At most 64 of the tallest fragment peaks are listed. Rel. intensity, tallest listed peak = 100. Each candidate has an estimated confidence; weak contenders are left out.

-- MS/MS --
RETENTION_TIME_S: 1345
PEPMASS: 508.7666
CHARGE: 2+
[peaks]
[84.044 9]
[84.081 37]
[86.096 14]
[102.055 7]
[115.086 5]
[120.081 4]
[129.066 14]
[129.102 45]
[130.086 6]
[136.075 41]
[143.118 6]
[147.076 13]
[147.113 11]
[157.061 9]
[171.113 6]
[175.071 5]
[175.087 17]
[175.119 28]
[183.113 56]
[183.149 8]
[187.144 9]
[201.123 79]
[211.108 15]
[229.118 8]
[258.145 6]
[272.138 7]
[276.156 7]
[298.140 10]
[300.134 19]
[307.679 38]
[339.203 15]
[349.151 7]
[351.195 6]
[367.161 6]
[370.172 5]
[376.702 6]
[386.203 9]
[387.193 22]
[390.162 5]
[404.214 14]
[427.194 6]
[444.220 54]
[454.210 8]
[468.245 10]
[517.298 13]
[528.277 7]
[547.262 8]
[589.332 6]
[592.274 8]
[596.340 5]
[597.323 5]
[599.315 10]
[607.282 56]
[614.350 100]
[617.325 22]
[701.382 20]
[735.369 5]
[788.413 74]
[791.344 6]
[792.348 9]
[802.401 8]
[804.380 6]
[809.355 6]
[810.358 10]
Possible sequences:
- EVSSPLQEK, probability 99%
Molecular formula: C43H73N11O17; Theoretical neutral mass: 1015.5186 Da; Error: +0.1 ppm; Share of listed intensity explained: 54%; Cleavages seen: 7 of 8; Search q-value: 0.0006; Source protein: Rab-GAP TBC domain-containing protein (KIW84_061009, A0A9D5A639); Location: 343-351; Neutral mass: 1015.519 Da; Order taken from the database: E1-V2
Ions assigned: imm(E-H2O) = 84.04, imm(K-NH3) = 84.08, imm(L/I) = 86.10, a1 = 102.06, y1-H2O = 129.10, y1-NH3 = 130.09, internal SS-CO = 147.08, y1 = 147.11, internal SS-H2O = 157.06, internal SS = 175.07, a2 = 201.12, b2-H2O = 211.11, b2 = 229.12, y2-H2O = 258.15, y2 = 276.16, b3-H2O = 298.14, y5(2+) = 307.68, internal PLQ = 339.20, y6(2+) = 351.20, y3-H2O = 386.20, y3 = 404.21, internal PLQE = 468.25, y4 = 517.30, y5-H2O = 596.34, y5-NH3 = 597.32, y5 = 614.35, y6 = 701.38, y7 = 788.41

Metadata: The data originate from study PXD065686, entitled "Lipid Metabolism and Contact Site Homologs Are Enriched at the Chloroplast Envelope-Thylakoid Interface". The sample comes from Lathyrus oleraceus. Sample conditions: material: chloroplast membrane fraction; extract: sucrose gradient membrane fraction, in-gel tryptic digest. Cleavage enzyme: trypsin. Acquisition was done on Orbitrap Eclipse.